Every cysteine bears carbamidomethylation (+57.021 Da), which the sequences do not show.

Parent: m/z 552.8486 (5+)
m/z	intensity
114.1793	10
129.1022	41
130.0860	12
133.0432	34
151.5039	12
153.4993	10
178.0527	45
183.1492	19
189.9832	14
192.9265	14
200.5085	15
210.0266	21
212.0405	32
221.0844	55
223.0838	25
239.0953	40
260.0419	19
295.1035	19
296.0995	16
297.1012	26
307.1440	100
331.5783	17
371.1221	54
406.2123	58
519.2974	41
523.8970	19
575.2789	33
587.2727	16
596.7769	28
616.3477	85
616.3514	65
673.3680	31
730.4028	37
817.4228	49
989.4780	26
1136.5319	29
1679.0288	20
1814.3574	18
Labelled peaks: y1-H2O+ (129.1022); y1-NH3+ (130.0860); C(cam) immonium (133.0432); y2+ (307.1440); y3+ (406.2123); y4+ (519.2974); b5+ (575.2789); b12-H2O++ (587.2727); y5+ (616.3477); y6+ (673.3680); y7+ (730.4028); y8+ (817.4228); y10+ (989.4780)
Potential peptides: {"IKDAM(ox)ICAGASGVSSCM(ox)GDSGGPLVCK": "highly likely, 90%"}
Chemical formula: C109H186N32O41S5 | Theoretical neutral mass: 2759.2057 Da | Intensity explained: 47% | Measured neutral mass: 2759.207 Da

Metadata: The proteins were cleaved with trypsin. Acquired with HCD fragmentation.